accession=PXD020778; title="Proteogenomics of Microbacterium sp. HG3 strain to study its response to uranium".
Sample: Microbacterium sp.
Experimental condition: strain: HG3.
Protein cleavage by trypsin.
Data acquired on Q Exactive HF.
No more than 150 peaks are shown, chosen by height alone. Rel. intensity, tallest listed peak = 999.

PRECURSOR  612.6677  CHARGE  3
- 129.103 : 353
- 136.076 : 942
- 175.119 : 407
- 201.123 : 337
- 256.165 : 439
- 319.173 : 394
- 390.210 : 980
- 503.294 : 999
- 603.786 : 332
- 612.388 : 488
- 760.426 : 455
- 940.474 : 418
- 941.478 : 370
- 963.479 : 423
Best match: DKQLYSLDLGSLIAGSR (90%)
Mods: none; Precursor mass error: +1.3 ppm; Explained intensity: 67%; Cleavages seen: 6 of 16; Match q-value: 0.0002; Measured neutral mass: 1834.981 Da; Stretches of unproven order: D1-D8, G10-L12, G15-S16
Fragment assignments:
175.119 → y1
319.173 → y3
390.210 → y4
503.294 → y5
760.426 → y8
963.479 → b8
201.123 → int SL
136.076 → imm. Y